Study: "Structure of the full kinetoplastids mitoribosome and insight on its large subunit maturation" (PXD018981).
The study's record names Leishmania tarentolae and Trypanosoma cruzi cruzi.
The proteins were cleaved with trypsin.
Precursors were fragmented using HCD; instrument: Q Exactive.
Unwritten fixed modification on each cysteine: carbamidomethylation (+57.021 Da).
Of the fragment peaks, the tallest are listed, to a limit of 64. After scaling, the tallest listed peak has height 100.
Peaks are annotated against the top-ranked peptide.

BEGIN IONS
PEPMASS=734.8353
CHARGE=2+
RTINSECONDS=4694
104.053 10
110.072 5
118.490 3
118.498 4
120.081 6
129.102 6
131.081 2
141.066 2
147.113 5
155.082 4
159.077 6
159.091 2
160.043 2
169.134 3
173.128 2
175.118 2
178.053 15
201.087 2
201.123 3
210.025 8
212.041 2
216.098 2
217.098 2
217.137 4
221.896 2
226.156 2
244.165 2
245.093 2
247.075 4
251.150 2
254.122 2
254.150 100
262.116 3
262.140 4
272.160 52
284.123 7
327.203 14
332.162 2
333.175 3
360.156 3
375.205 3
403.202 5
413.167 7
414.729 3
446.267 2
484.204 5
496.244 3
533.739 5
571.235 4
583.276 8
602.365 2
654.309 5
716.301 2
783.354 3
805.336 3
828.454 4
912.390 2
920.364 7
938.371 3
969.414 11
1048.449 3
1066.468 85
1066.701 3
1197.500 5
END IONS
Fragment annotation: 147.113 y1+ +K | 262.140 y2+ +D | 333.175 y3+ +A | 496.244 y4+ +Y | 583.276 y5+ +S | 654.309 y6+ +A | 783.354 y7+ +E | 912.390 y8+ +E | 969.414 y9+ +G | 1066.468 y10+ +P | 533.739 y10++ | 1197.500 y11+ +M | 159.077 b2+ +AS | 272.160 b3+ +L | 403.202 b4+ +M | 129.102 y1-H2O+ | 1048.449 y10-H2O+ | 141.066 b2-H2O+ | 254.150 b3-H2O+ | 131.081 a2+ | 244.165 a3+ | 375.205 a4+ | 155.082 int. PG | 173.128 int. SL-CO | 201.087 int. EA | 201.123 int. SL | 284.123 int. PGE | 332.162 int. SLM | 413.167 int. PGEE | 484.204 int. PGEEA | 571.235 int. PGEEAS | 104.053 immonium M
Proposed sequence: ASLMPGEEASYADK - 99%
Modifications: none
Formula: C62H97N15O24S
Mass error: +0.6 ppm
Matched intensity: 74%
Bonds covered: 12 of 13
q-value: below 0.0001
Protein match: Uncharacterized protein (LtaPh_3021500, A0A640KTF1)
Position in protein: 126-139
Protein's organism: Leishmania tarentolae
Order not shown by the fragments: A1-S2